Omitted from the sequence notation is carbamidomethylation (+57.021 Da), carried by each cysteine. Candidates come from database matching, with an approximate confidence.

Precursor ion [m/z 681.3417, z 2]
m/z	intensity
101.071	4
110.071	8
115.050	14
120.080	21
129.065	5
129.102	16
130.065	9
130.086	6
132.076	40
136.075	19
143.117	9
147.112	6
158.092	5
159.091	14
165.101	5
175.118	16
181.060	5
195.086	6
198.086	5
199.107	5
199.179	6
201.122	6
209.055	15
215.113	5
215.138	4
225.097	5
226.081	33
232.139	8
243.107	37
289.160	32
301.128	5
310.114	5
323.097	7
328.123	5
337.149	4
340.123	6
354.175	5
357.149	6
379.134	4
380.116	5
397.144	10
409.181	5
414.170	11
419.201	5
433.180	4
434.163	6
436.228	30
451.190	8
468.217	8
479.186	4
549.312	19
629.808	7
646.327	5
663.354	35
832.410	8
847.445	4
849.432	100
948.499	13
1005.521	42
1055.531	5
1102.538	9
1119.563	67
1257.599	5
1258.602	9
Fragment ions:
Imm-Q	101.071
internal-GG	115.050
Imm-F	120.080
y1-NH3	158.092
Imm-W	159.091
y1	175.118
a2	215.113
b2-H2O	225.097
b2-NH3	226.081
y2	232.139
b2	243.107
y3	289.160
internal-WN	301.128
b3-NH3	340.123
b3	357.149
b4-NH3	397.144
b4	414.170
y4-NH3	419.201
y4	436.228
y5	549.312
y6-NH3	646.327
y6	663.354
y7-NH3	832.410
y7	849.432
y8	948.499
y9	1005.521
y10-NH3	1102.538
y10	1119.563
Leading candidate: NQNGVWNLFGGR
Confidence: confident, 99%
Other contenders: none close
Theoretical neutral mass: 1360.6636 Da | Intensity explained: 67% | Bond coverage: 10 of 11 | Observed mass: 1360.669 Da | Residues the ladder does not order: N1-Q2

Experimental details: Conditions of this sample: organism: Arabidopsis thaliana; strain: Col-0; material: purified chloroplasts from rosette leaves; time: about 9 weeks after sowing; medium: potting mix, short day (10 h light); extract: PreOmics iST lysis, S-trap tryptic digest. Digested with trypsin. Recorded with HCD fragmentation (instrument: Q Exactive HF).